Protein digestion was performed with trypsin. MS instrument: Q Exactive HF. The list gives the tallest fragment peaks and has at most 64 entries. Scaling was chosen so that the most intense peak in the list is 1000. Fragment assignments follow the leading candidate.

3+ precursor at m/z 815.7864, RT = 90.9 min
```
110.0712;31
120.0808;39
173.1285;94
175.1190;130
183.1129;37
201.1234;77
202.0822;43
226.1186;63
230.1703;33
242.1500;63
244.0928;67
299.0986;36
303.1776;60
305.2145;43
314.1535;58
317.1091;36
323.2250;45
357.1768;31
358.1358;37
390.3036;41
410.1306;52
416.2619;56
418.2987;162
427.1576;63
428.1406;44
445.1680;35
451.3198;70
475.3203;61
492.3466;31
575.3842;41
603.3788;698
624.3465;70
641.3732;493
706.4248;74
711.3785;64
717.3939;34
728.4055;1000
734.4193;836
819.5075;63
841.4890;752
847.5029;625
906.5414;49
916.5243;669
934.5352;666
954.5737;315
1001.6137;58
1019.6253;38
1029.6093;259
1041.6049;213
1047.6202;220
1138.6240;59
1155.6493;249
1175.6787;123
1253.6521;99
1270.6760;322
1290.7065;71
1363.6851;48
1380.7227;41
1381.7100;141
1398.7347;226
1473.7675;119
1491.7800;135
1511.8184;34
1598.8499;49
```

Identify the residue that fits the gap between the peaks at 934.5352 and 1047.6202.
The match is leucine or isoleucine (L/I): gap 113.0850, residue mass 113.0841.

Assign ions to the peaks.
internal-LS-CO = 173.1285, y1 = 175.1190, internal-LS-H2O = 183.1129, internal-LS = 201.1234, internal-NS = 202.0822, internal-PQ = 226.1186, internal-IQ = 242.1500, internal-QD = 244.0928, internal-DNS-H2O = 299.0986, y2 = 303.1776, whole tag = 305.2145, internal-DNS = 317.1091, internal-IQD = 357.1768, internal-QDN = 358.1358, a1 = 390.3036, y3 = 416.2619, b1 = 418.2987, internal-QDNS = 445.1680, b2 = 475.3203, a3 = 575.3842, b3 = 603.3788, y5-NH3 = 624.3465, y5 = 641.3732, a4 = 706.4248, y6-NH3 = 711.3785, b4-NH3 = 717.3939, y6 = 728.4055, b4 = 734.4193, a5 = 819.5075, y7 = 841.4890, b5 = 847.5029, a6 = 906.5414, b6-H2O = 916.5243, b6 = 934.5352, y8 = 954.5737, a7 = 1019.6253, b7-H2O = 1029.6093, y9 = 1041.6049, b7 = 1047.6202, y10-NH3 = 1138.6240, y10 = 1155.6493, b8 = 1175.6787, y11-NH3 = 1253.6521, y11 = 1270.6760, b9 = 1290.7065, y12-H2O = 1380.7227, y12-NH3 = 1381.7100, y12 = 1398.7347, b11-H2O = 1473.7675, b11 = 1491.7800, y13 = 1511.8184, y14 = 1598.8499

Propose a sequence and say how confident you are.
[+304.2071]-IGQMLSIQDNSLISPQLQR
How sure: near certain, 99%

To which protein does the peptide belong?
Atypical kinase COQ8B, mitochondrial (Coq8b, Q6AY19), residues 152 to 170; number of other genes with the same peptide: 1.